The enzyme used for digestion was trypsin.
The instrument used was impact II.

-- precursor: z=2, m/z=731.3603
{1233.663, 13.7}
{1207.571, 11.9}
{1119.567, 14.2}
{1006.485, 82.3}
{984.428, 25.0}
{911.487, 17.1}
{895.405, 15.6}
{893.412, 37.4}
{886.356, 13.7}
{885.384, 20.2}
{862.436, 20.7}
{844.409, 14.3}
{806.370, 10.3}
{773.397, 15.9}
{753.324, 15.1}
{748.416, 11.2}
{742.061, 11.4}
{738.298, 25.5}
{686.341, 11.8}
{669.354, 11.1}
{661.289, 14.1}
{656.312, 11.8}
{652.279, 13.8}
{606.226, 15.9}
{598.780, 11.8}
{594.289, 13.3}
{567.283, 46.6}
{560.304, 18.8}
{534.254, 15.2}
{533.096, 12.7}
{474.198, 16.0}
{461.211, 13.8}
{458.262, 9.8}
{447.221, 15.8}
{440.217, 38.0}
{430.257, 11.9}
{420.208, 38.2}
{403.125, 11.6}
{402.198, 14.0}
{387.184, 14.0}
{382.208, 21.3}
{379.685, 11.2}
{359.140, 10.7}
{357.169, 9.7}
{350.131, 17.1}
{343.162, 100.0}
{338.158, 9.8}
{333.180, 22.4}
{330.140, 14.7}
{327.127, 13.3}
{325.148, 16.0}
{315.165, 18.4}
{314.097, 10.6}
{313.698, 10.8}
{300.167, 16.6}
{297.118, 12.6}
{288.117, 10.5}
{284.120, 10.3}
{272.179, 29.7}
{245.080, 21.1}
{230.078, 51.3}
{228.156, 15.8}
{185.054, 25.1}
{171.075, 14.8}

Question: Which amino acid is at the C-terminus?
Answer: Lysine, K.

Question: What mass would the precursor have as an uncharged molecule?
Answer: 1460.706 Da, the result of (m/z minus 1.00728) times 2.

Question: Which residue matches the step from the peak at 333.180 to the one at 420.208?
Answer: The difference is 87.028, which corresponds to serine (S), residue mass 87.032.

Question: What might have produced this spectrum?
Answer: NDLILYYFSDAK
Confidence: 0.99

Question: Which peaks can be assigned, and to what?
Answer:
  333.18 y3
  420.21 y4
  567.28 y5
  893.41 y7
  1006.49 y8
  1119.57 y9
  230.08 b2
  343.16 b3
  402.20 y4-H2O
  325.15 b3-H2O
  315.17 a3
  440.22 internal LYY

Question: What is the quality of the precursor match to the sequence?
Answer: The theoretical value, m/z 731.3666, yields a relative error of -8.7 ppm.

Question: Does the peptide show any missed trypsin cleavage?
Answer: Zero.

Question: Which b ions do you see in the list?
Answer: b2 and b3.